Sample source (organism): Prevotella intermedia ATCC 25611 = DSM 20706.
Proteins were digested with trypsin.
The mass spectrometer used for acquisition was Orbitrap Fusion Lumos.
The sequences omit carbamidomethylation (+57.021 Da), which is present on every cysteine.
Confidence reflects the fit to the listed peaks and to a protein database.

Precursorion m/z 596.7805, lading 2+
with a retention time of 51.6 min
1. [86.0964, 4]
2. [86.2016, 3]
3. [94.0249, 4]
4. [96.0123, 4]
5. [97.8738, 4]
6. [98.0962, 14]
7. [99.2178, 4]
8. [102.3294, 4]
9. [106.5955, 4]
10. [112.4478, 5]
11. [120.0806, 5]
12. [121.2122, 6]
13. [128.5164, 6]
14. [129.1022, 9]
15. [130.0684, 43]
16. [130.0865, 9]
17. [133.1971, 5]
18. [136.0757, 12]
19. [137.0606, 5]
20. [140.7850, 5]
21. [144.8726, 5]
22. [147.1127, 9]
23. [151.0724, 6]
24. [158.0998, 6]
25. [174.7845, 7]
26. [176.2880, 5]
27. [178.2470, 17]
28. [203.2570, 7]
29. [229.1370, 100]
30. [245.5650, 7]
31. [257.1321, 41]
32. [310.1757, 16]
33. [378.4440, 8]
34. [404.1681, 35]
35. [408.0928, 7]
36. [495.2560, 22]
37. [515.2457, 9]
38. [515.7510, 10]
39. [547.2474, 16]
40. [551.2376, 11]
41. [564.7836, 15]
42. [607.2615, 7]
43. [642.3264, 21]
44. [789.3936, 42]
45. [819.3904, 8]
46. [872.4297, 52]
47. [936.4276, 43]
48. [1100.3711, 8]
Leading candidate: (+26.02)-VMM(+15.99)FFGQYK
Est. probability: 45%
Neutral mass: 1191.546 Da
Assignments: 98.0962 a1 | 120.0806 Imm-F | 129.1022 y1-H2O | 130.0865 y1-NH3 | 136.0757 Imm-Y | 147.1127 y1 | 229.1370 a2 | 257.1321 b2 | 310.1757 y2 | 404.1681 b3 | 495.2560 y4 | 551.2376 b4 | 564.7836 precursor-CH4SO++ | 642.3264 y5 | 789.3936 y6 | 819.3904 b7-CH4SO | 872.4297 y7-CH4SO | 936.4276 y7